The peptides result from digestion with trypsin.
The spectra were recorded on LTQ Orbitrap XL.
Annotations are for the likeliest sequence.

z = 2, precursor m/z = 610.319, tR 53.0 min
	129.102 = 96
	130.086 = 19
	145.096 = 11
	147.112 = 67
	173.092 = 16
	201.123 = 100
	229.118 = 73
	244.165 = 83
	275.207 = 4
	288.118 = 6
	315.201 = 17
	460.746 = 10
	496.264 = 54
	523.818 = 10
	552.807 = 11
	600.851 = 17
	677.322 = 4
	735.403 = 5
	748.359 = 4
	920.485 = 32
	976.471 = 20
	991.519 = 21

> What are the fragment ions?
y1 = 147.112, y2 = 244.165, y3 = 315.201, y6 = 735.403, y8 = 920.485, y8^2 = 460.746, y9 = 991.519, y9^2 = 496.264, y10^2 = 552.807, b2 = 229.118, b9 = 976.471, y1-18 = 129.102, y1-17 = 130.086, a2 = 201.123

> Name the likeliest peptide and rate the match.
* DLAGQKYEAPK (99%)

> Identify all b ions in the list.
b2 and b9.

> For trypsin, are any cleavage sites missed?
The chain stayed uncut after K6, which makes 1.

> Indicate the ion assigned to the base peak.
At m/z 201.123 the ion is a2, which denotes the first 2 residues (DL), charge 1+, minus CO.

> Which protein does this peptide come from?
Glucans biosynthesis protein G (opgG, Q88D03), residues 29 to 39.